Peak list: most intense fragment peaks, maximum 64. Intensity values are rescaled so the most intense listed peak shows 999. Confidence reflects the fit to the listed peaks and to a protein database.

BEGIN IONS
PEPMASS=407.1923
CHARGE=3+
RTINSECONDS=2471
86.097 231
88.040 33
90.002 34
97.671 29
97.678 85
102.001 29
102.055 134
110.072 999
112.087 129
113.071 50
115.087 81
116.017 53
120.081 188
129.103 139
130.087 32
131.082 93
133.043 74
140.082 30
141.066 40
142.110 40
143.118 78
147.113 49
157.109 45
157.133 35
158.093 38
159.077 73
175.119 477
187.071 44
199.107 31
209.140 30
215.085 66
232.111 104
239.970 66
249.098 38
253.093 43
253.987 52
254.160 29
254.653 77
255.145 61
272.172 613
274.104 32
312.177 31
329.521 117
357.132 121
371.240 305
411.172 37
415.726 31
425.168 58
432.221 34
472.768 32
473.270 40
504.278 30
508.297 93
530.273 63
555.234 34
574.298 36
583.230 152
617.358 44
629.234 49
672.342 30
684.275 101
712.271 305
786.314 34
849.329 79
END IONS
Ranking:
1. C(+39.99)GRPEEHVPR - leaning, 65%
Measured neutral mass: 1218.555 Da
Peak identities: y(1) 175.119 | y(2) 272.172 | y(3) 371.240 | y(4) 508.297 | y(4)^2+ 254.653 | y(7)^2+ 432.221 | b(3) 357.132 | b(5) 583.230 | b(6) 712.271 | b(7) 849.329 | b(7)^2+ 425.168 | y(1)-18 157.109 | y(1)-17 158.093 | y(2)-18 254.160 | y(2)-17 255.145 | y(9)-17^2+ 530.273 | a(1) 116.017 | a(5) 555.234 | a(6) 684.275 | immonium E 102.055 | immonium H 110.072 | immonium R-17 112.087

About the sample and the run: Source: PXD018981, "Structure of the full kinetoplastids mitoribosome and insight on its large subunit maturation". Species listed for the study: Leishmania tarentolae and Trypanosoma cruzi cruzi. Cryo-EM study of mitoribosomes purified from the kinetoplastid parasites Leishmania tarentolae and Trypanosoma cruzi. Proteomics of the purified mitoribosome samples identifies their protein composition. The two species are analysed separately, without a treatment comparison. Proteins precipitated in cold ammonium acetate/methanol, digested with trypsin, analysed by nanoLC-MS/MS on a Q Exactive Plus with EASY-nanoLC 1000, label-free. Peptides were produced with trypsin as the protease. Dissociation method: HCD.